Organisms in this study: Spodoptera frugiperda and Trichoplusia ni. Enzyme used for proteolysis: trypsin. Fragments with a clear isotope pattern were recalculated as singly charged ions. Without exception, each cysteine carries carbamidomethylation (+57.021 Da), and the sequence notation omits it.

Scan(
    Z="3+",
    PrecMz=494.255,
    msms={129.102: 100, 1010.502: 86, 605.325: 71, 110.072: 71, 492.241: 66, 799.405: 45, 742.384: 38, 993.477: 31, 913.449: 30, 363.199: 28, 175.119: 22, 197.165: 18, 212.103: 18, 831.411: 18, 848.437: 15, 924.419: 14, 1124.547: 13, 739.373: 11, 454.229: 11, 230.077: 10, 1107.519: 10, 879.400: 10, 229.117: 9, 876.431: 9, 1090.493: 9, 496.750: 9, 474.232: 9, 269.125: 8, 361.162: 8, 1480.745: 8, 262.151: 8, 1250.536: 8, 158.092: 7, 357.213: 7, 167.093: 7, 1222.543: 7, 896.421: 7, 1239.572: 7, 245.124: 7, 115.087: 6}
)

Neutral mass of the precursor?
In daltons, 1479.743, from (m/z − 1.00728) × 3.

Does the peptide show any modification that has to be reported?
No.

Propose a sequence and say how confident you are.
KLDNPNGHIETSR (0.99)

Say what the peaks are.
175.119 y1; 262.151 y2; 363.199 y3; 492.241 y4; 605.325 y5; 742.384 y6; 799.405 y7; 913.449 y8; 1010.502 y9; 1124.547 y10; 1239.572 y11; 357.213 b3; 739.373 b7; 876.431 b8; 158.092 y1-NH3; 245.124 y2-NH3; 474.232 y4-H2O; 896.421 y8-NH3; 993.477 y9-NH3; 496.750 y9-H2O^2; 1107.519 y10-NH3; 1222.543 y11-NH3; 454.229 b4-NH3; 848.437 a8; 1480.745 prec; 212.103 internal NP; 229.117 internal LD; 230.077 internal DN; 269.125 internal PNG; 110.072 imm H

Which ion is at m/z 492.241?
m/z 492.241, ion y4, the last 4 residues (ETSR), charge 1+.

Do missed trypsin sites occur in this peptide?
1: after K1.

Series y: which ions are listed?
y1, y2, y3, y4, y5, y6, y7, y8, y9, y10 and y11.